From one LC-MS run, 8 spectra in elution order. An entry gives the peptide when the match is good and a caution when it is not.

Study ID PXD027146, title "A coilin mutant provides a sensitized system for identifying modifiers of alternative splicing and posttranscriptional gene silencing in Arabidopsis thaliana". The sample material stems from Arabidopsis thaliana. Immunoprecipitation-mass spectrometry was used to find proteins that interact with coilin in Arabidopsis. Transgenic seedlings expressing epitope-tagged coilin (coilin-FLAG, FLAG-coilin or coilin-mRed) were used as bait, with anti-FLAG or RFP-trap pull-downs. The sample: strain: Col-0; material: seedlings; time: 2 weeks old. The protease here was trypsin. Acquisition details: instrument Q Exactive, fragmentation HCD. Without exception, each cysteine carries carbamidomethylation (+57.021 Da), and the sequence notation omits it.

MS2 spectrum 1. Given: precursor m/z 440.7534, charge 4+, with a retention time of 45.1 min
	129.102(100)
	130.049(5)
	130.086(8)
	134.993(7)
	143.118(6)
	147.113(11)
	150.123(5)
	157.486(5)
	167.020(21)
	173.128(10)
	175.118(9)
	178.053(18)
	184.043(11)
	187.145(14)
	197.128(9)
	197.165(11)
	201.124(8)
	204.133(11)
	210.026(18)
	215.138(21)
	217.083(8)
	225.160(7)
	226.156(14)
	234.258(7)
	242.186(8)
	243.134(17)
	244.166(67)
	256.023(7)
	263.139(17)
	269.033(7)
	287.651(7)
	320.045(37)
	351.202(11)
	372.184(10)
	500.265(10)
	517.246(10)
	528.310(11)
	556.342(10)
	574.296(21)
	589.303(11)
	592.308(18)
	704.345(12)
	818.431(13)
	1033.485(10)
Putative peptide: KLEIKLSELDHTFGK picked at isotope +2
Est. probability: 99%
Other contenders: none
Assignments:
m/z 129.10: y(1)-H2O
m/z 130.09: y(1)-NH3
m/z 147.11: y(1)
m/z 204.13: y(2)
m/z 225.16: b(2)-NH3
m/z 242.19: b(2)
m/z 351.20: y(3)
m/z 517.25: y(9)++
m/z 589.30: y(5)
m/z 704.35: y(6)
m/z 1033.49: y(9)

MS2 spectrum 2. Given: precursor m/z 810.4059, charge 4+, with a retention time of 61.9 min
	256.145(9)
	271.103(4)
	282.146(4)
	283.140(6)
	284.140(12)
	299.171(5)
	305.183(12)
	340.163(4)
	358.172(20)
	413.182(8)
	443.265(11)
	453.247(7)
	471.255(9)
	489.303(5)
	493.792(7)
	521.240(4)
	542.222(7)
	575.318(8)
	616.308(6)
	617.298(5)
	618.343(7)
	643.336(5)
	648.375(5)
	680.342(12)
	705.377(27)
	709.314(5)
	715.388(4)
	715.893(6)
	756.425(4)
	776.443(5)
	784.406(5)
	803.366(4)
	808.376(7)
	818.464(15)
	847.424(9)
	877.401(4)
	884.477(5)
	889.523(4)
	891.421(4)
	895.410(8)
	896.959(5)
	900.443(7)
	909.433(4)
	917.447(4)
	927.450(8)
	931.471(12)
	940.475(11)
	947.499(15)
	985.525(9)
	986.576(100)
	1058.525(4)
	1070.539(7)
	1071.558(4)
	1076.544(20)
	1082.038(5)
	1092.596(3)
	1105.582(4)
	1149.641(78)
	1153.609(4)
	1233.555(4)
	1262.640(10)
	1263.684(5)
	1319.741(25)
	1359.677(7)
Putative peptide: LSANKELQTPAKEN(-nh3)GEVSPWEELSEALSAK
Est. probability: 70%
Other contenders: something else (prob. 30%)
Assignments:
m/z 305.18: y(3)
m/z 413.18: internal-PWE
m/z 489.30: y(5)
m/z 542.22: internal-PWEE
m/z 618.34: y(6)
m/z 643.34: b(6)
m/z 680.34: y(12)++
m/z 705.38: y(7)
m/z 756.43: b(7)
m/z 818.46: y(8)
m/z 847.42: b(16)++
m/z 884.48: b(8)
m/z 896.96: b(17)++
m/z 917.45: b(25)+++
m/z 931.47: b(18)-H2O++
m/z 940.48: b(18)++
m/z 947.50: y(9)
m/z 985.53: b(9)
m/z 1058.53: y(10)-H2O
m/z 1076.54: y(10)
m/z 1082.04: b(20)++
m/z 1153.61: b(11)
m/z 1262.64: y(11)
m/z 1263.68: b(12)-H2O
m/z 1359.68: y(12)

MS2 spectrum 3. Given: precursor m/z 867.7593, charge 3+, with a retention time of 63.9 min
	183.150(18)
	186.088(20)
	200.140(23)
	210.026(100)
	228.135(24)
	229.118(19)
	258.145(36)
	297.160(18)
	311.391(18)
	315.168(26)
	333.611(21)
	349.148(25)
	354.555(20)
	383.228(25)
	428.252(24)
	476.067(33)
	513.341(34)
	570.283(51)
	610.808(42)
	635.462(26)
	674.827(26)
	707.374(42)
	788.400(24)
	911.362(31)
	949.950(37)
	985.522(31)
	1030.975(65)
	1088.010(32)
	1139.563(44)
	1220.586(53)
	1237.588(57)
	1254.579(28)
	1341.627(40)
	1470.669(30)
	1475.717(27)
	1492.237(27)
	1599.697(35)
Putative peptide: KADLLYNAIEESN(deam)GFFRCPVEK
Est. probability: 90%
Other contenders: none
Assignments:
m/z 186.09: internal-NA
m/z 200.14: b(2)
m/z 229.12: internal-DL
m/z 258.15: y(2)-H2O
m/z 297.16: b(3)-H2O
m/z 315.17: b(3)
m/z 349.15: internal-YNA
m/z 428.25: b(4)
m/z 570.28: y(9)++
m/z 788.40: y(6)
m/z 985.52: b(9)-NH3
m/z 1030.98: y(17)++
m/z 1139.56: y(9)
m/z 1237.59: y(10)-NH3
m/z 1254.58: y(10)
m/z 1341.63: y(11)
m/z 1470.67: y(12)
m/z 1599.70: y(13)

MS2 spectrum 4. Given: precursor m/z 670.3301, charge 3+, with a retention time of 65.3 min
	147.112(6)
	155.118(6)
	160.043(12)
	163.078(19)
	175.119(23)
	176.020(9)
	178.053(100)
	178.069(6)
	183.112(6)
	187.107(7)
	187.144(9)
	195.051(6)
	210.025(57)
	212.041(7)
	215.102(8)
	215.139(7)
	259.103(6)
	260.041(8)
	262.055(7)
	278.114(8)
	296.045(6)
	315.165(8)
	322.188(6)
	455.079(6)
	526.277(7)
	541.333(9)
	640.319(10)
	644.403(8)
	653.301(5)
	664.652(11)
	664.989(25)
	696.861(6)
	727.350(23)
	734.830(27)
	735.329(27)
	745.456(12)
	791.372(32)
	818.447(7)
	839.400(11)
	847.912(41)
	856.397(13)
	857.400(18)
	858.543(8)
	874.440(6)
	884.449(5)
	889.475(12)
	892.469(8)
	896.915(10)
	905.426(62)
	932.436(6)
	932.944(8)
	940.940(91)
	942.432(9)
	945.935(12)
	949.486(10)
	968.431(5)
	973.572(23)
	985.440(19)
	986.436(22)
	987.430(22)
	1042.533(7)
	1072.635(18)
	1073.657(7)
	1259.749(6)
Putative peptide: KADLLYNAIEESNGFFR plus a sodium ion in place of a proton (+21.982 Da), site not determined
Est. probability: 90%
Other contenders: none
Assignments:
m/z 175.12: y(1)
m/z 183.11: b(2)-NH3
m/z 259.10: internal-SNG
m/z 278.11: internal-YN
m/z 315.17: b(3)
m/z 322.19: y(2)
m/z 526.28: y(4)
m/z 541.33: b(5)
m/z 640.32: y(5)
m/z 653.30: y(11)++
m/z 664.65: prec-NH3+++
m/z 664.99: prec-NH3+++ M+1
m/z 727.35: y(6)
m/z 734.83: y(12)++
m/z 735.33: y(12)++ M+1
m/z 791.37: y(13)++
m/z 818.45: b(7)
m/z 839.40: y(14)-NH3++
m/z 847.91: y(14)++
m/z 856.40: y(7)
m/z 889.48: b(8)
m/z 896.92: y(15)-NH3++
m/z 905.43: y(15)++
m/z 932.44: y(16)-NH3++
m/z 932.94: y(16)-NH3++ M+1
m/z 940.94: y(16)++

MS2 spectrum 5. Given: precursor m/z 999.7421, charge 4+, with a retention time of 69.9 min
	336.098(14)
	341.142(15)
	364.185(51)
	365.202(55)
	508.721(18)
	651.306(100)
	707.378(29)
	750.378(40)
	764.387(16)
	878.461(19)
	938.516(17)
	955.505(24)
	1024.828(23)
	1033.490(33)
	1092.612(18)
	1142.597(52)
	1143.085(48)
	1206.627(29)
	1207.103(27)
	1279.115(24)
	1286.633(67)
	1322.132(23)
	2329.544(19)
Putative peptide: TYVLSFAVGDANNACQGSMVVEAFAGKDTLKVPYESR picked at isotope +1
Est. probability: 85%
Other contenders: something else (prob. 15%)
Assignments:
m/z 364.19: b(3)
m/z 651.31: y(5)
m/z 750.38: y(6)
m/z 764.39: b(7)-H2O
m/z 878.46: y(7)
m/z 938.52: b(9)
m/z 955.51: y(17)++
m/z 1092.61: y(9)
m/z 1142.60: y(21)++
m/z 1206.63: y(22)++
m/z 1286.63: y(23)++
m/z 1322.13: y(24)++

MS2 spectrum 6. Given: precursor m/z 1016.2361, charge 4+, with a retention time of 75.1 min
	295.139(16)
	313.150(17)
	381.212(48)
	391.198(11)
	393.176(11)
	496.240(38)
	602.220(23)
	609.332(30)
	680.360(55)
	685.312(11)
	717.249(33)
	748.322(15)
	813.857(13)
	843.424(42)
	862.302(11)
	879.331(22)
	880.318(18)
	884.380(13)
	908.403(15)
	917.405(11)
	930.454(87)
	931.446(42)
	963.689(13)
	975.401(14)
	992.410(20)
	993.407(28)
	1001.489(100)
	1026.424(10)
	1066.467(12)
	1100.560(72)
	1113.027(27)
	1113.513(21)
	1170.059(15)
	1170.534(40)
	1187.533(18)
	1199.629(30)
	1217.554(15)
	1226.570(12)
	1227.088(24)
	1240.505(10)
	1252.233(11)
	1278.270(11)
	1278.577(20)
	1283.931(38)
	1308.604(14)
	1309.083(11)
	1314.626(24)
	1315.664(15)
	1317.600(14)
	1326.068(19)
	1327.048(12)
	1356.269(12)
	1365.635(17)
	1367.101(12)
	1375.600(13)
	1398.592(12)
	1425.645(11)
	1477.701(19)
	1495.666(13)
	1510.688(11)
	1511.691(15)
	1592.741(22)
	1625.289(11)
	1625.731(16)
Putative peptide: VIPSQCENYIKNYIN(deam)GGQFDKDYDVVASYAIDYAK
Est. probability: 90%
Other contenders: VIPSQCENYIKNYINGGQ(deam)FDKDYDVVASYAIDYAK (prob. 5%)
The site of the modification is ambiguous.
Assignments, taking the likeliest candidate:
m/z 295.14: internal-PSQ-H2O
m/z 313.15: internal-PSQ
m/z 381.21: y(3)
m/z 391.20: internal-NYI
m/z 393.18: internal-ASYA
m/z 496.24: y(4)
m/z 602.22: internal-PSQCE
m/z 609.33: y(5)
m/z 680.36: y(6)
m/z 843.42: y(7)
m/z 930.45: y(8)
m/z 1001.49: y(9)
m/z 1100.56: y(10)
m/z 1113.03: y(20)++
m/z 1170.53: y(21)++
m/z 1187.53: b(10)-NH3
m/z 1199.63: y(11)
m/z 1226.57: b(21)-H2O++
m/z 1227.09: y(22)++
m/z 1283.93: y(33)+++
m/z 1308.60: y(23)++
m/z 1365.64: y(24)++
m/z 1477.70: y(13)
m/z 1592.74: y(14)

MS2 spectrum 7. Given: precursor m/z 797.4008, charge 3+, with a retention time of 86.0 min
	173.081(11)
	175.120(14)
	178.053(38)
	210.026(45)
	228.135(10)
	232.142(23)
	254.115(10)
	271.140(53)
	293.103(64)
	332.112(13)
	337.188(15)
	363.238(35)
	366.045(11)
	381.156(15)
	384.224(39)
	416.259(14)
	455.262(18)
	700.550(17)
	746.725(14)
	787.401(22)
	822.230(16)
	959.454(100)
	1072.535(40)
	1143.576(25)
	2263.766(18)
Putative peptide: (carb)-VQLAETYLSQAALGDANADAIGR
Est. probability: 35%
Other contenders: something else (prob. 65%)
Assignments:
m/z 175.12: y(1)
m/z 232.14: y(2)
m/z 254.12: b(2)-NH3
m/z 271.14: b(2)
m/z 384.22: b(3)
m/z 416.26: y(4)
m/z 455.26: b(4)
m/z 787.40: y(8)
m/z 959.45: y(10)
m/z 1072.54: y(11)
m/z 1143.58: y(12)

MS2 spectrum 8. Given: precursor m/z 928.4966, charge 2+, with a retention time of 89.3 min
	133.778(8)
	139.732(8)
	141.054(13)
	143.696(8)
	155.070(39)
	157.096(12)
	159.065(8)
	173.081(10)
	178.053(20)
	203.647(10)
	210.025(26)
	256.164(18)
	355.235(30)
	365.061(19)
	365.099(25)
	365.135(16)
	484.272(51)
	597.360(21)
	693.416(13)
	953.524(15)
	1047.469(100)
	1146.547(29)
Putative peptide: (carb)-IVVELIVPVACEQGMR
Est. probability: 40%
Other contenders: something else (prob. 60%)
Assignments:
m/z 157.10: b(1)
m/z 256.16: b(2)
m/z 355.24: b(3)
m/z 484.27: b(4)
m/z 597.36: b(5)
m/z 1047.47: y(9)
m/z 1146.55: y(10)